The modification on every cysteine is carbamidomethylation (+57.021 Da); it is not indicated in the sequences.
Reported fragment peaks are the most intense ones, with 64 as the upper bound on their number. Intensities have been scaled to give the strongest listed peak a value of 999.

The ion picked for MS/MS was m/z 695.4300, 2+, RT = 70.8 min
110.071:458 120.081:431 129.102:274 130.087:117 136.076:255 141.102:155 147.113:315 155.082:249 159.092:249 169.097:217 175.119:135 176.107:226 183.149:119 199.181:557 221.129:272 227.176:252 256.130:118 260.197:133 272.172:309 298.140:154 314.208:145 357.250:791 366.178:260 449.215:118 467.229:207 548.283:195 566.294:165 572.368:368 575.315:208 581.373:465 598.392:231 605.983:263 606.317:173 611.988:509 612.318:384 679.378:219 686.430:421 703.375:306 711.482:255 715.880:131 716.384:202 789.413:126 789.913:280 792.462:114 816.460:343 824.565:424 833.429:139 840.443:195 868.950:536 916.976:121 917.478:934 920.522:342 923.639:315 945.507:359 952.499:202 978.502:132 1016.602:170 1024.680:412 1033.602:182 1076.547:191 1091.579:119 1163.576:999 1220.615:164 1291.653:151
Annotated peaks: {"H immonium": 110.071, "y1-H2O": 129.102, "y1-NH3": 130.087, "y1": 147.113, "y2": 260.197, "internal TVL": 314.208, "y3": 357.250, "b3": 366.178, "b4-H2O": 449.215, "b4": 467.229, "b5-H2O": 548.283, "b5": 566.294, "y11-H2O++": 572.368, "y11++": 581.373, "y6": 598.392, "b6": 679.378, "y7": 711.482, "b7": 792.462, "y8": 824.565, "b9": 920.522, "y9": 923.639, "y10": 1024.680, "b10": 1033.602}
Putative peptide: IDHTVLLGALPLK
ID confidence: confident, 99%
Formula: C65H112N16O17 | Mass error: +4.5 ppm | Cleavages seen: 10 of 12 | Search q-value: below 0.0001 | Source protein: Phosphatidylglycerophosphatase and protein-tyrosine phosphatase 1 (Ptpmt1, Q66GT5) | Precursor neutral mass: 1388.845 Da | Stretches of unproven order: I1-D2, G8-A9

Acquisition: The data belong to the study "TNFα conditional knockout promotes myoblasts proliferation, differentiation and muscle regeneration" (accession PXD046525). The origin of the sample is Mus musculus. The sample: material: primary myoblasts; genotype: floxed control (Tnf flox); time: 2 days differentiation; extract: cytoplasmic protein fraction. enzyme=trypsin. Peptides were fragmented with HCD and the spectra were recorded on Orbitrap Exploris 480.